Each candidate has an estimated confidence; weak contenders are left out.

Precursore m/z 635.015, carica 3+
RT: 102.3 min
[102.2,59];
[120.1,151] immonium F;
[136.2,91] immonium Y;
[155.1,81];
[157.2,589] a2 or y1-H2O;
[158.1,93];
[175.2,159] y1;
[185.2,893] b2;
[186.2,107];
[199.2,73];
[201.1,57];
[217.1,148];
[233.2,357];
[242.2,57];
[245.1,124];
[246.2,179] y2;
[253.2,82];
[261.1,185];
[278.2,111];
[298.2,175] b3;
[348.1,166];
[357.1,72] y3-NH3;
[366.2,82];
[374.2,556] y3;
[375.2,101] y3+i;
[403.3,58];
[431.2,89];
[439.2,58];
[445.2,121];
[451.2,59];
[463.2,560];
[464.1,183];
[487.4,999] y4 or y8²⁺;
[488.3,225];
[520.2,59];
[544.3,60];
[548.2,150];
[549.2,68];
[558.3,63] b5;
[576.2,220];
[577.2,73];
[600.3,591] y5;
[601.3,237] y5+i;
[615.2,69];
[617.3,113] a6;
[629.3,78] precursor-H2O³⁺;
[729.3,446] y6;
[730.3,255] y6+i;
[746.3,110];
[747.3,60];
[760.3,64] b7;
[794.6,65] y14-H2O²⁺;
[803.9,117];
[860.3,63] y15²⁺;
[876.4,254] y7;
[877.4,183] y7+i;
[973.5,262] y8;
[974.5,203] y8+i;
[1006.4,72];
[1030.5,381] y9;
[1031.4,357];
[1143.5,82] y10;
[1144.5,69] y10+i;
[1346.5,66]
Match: ALLPYSDIGPFELLQAR
Probability: 99%
Other contenders: none
Mods: none; Monoisotopic mass: 1902.0251 Da; Bonds covered: 12 of 16; Residues the ladder does not order: A1-L2, P4-Y5, S6-D7

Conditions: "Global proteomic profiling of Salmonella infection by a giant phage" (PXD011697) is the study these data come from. Taxon: Salmonella phage SPN3US. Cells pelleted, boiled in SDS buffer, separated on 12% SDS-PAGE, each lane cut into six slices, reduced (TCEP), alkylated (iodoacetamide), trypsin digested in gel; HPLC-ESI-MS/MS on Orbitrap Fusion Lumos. Sample details: material: cells; medium: M9CA medium with glucose. Digestion was done with trypsin. Acquisition was done on Orbitrap Fusion Lumos. Fragments were measured at unit resolution, so match them within 0.5 m/z.